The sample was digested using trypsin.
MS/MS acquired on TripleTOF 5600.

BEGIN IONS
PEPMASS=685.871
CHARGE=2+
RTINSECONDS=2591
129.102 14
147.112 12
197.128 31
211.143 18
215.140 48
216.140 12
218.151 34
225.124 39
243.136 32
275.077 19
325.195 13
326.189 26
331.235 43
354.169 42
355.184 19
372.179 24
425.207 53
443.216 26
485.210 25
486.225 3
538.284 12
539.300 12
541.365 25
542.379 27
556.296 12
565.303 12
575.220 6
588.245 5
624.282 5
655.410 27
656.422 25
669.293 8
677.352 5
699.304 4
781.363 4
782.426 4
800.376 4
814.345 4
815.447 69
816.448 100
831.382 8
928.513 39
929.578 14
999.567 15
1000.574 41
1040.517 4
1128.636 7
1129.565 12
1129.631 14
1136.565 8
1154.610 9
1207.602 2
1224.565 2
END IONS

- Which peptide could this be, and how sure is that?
  ELEALC[+57.0215]NPIIAK (prob. 0.99)

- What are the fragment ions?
  129.102 y1-H2O; 147.112 y1; 211.143 int PI; 215.140 a2; 218.151 y2; 225.124 b2-H2O; 243.136 b2; 331.235 y3; 354.169 b3-H2O; 372.179 b3; 425.207 b4-H2O; 443.216 b4; 538.284 b5-H2O; 541.365 y5; 556.296 b5; 655.410 y6; 677.352 parent-NH3++; 815.447 y7; 928.513 y8; 999.567 y9; 1040.517 b9; 1136.565 b10-NH3; 1207.602 b11-NH3

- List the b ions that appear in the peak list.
  b2, b3, b4, b5 and b9.

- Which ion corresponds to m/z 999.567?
  For m/z 999.567, the assignment is y9: the last 9 residues (ALCNPIIAK), charge 1+.